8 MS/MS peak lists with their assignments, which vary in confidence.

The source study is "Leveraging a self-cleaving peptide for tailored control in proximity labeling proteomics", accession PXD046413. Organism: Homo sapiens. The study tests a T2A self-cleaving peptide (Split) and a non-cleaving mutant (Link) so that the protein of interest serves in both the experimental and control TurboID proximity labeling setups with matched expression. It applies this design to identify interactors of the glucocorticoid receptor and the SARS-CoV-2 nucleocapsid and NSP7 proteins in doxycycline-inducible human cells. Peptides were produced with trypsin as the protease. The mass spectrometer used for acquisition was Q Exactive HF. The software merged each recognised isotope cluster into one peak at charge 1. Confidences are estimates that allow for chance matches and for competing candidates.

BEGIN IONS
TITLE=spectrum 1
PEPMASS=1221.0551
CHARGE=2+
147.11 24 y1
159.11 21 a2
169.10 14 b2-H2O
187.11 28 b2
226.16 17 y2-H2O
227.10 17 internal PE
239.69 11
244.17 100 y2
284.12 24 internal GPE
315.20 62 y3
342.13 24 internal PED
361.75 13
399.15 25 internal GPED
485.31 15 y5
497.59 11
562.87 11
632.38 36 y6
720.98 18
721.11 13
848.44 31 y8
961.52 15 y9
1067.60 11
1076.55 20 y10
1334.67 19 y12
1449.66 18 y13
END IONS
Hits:
  SVLGPEDFM[Oxidation]DEEDLSEFGIAPK (0.99)
Bonds covered: 11 of 21; From protein: G patch domain-containing protein 1 (GPATCH1, Q9BRR8); Stretches of unproven order: S1-V2, L3-M9, S15-E16, G18-I19

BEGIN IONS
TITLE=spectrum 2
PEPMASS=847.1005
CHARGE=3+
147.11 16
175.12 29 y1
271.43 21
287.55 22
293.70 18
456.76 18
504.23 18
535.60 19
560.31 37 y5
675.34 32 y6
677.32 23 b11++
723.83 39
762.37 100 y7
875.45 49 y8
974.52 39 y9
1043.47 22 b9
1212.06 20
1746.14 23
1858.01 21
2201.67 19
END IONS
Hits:
  EIVKEEADEYFVIVLSDANLSR (0.90)
Bonds covered: 8 of 21; From protein: von Willebrand factor A domain-containing protein 8 (VWA8, A3KMH1); Stretches of unproven order: E1-E9, Y10-F11, V12-I13, A18-S21

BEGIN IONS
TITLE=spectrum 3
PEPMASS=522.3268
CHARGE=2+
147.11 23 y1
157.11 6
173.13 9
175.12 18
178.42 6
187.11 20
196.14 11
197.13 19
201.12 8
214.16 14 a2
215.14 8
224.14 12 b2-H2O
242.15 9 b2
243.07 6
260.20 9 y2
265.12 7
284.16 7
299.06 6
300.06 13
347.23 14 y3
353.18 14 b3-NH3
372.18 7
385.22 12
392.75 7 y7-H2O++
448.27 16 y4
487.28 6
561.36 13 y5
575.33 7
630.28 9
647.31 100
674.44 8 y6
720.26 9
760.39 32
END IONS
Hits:
  QLQLITSLK (0.99)
Bonds covered: 7 of 8; From protein: Shootin-1 (SHTN1, A0MZ66); Stretches of unproven order: Q1-L2

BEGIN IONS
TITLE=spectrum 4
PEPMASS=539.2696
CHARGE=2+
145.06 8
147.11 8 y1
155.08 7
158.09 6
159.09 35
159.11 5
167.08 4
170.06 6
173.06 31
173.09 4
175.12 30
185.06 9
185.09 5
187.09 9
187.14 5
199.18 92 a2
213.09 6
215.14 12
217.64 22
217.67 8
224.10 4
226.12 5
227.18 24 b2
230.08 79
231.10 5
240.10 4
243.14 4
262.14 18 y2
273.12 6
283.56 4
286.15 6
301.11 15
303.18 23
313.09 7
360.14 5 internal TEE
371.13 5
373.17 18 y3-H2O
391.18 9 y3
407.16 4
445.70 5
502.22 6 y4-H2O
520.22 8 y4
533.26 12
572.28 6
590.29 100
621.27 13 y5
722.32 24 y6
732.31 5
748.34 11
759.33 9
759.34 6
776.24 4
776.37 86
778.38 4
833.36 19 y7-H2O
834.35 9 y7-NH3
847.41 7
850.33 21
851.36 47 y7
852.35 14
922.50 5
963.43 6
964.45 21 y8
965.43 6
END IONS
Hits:
  LLETTEEDK (0.99)
Bonds covered: 8 of 8; From protein: tRNA methyltransferase 10 homolog C (TRMT10C, Q7L0Y3); Stretches of unproven order: none

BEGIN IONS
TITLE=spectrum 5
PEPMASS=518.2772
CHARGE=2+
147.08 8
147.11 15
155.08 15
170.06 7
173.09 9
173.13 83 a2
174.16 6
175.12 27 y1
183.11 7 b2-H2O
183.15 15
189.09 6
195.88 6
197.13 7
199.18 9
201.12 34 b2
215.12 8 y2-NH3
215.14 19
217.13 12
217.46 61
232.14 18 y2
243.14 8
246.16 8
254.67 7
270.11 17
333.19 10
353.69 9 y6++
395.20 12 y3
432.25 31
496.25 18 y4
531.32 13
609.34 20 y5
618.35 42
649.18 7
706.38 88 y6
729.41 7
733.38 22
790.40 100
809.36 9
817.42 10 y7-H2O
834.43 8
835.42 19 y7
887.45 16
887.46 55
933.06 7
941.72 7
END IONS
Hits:
  SIEPLTYGR (0.99)
Bonds covered: 7 of 8; From protein: Activating signal cointegrator 1 complex subunit 3 (ASCC3, Q8N3C0); Stretches of unproven order: S1-I2

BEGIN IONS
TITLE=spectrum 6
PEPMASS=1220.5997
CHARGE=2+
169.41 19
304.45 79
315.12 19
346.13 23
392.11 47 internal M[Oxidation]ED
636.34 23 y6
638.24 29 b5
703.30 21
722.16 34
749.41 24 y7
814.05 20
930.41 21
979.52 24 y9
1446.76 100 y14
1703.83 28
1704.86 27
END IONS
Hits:
  VFM[Oxidation]EDVGAEPGSILTELGGFEVK (0.60)

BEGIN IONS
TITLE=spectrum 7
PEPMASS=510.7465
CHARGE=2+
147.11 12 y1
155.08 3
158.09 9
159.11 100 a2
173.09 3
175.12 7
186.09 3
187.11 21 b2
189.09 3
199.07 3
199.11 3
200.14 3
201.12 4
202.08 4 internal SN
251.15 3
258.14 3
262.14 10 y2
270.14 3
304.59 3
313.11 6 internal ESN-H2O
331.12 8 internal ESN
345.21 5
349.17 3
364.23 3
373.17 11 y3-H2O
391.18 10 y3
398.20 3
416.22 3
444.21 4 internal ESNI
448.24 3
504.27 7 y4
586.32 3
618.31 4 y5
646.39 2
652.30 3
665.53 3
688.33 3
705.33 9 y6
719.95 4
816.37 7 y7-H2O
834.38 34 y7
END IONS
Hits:
  SVESNIEDK (0.99)
Bonds covered: 7 of 8; From protein: Breast cancer type 1 susceptibility protein (BRCA1, P38398); Stretches of unproven order: S1-V2

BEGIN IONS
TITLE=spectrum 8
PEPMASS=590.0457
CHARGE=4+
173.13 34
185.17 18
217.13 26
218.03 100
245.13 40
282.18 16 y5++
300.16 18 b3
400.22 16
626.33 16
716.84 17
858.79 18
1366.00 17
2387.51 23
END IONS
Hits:
  IEGC[+71.0371]HIC[+71.0371]TSVTPGEPQVFLGK (0.60)